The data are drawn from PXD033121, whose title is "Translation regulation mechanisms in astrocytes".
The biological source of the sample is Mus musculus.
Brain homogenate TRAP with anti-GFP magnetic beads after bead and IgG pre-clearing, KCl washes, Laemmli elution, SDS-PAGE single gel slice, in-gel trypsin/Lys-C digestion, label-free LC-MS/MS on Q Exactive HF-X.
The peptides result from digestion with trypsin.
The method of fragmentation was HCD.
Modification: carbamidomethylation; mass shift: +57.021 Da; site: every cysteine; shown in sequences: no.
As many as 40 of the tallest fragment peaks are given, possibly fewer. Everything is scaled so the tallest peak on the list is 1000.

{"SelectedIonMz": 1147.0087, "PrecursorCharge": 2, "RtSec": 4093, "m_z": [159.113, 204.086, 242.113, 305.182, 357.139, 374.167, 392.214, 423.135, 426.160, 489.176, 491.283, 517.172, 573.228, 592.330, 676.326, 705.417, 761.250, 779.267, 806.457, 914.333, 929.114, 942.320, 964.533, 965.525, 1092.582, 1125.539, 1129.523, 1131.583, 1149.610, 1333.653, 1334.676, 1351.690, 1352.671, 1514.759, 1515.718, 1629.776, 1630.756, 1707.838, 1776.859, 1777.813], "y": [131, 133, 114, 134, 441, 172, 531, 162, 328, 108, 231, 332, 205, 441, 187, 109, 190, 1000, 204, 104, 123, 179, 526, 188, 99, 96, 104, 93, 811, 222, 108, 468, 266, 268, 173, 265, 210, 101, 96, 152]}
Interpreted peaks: {"305.18": "y_3", "392.21": "y_4", "491.28": "y_5", "592.33": "y_6"}
Call: NDPYAM[Oxidation]DYWGQGTSVTVSSAK (55%); or other (45%)
Observed mass: 2292.003 Da